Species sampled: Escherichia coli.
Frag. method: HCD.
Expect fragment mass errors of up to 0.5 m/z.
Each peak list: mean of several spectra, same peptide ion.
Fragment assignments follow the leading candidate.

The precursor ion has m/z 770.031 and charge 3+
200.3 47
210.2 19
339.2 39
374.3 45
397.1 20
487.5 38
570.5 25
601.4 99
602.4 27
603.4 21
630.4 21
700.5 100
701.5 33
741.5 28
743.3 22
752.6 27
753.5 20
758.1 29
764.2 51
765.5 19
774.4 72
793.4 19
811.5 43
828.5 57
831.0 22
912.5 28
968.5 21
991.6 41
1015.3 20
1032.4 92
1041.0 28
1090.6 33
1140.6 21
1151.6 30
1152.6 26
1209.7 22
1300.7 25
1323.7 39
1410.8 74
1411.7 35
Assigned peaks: 374.3: y3 | 487.5: y4 | 601.4: y5 | 700.5: y6 | 828.5: y7 | 991.6: y8 | 1151.6: y9 | 1323.7: y11 | 1410.8: y12 | 774.4: y13(2+) | 831.0: y14(2+) | 912.5: y15(2+) | 1041.0: y17(2+) | 1090.6: y18(2+) | 811.5: y7-NH3 | 765.5: y13-H2O(2+) | 210.2: b2-H2O | 630.4: b5-H2O | 743.3: b6-H2O | 1140.6: b10-NH3 | 570.5: b10-H2O(2+) | 200.3: a2 | 764.2: precursor-H2O(3+) | 602.4: y5 M+1 | 701.5: y6 M+1 | 1152.6: y9 M+1 | 1411.7: y12 M+1
Call: QVQEYLHSGDC[Carbamidomethyl]YQVNLAQR - 99%
Mods: carbamidomethylation on C11; Elemental formula: C98H150N30O33S; Explained intensity: 74%; Bond coverage: 14 of 18; Protein's organism: Escherichia coli; Order taken from the database: Q3-E4, G9-D10, A17-R19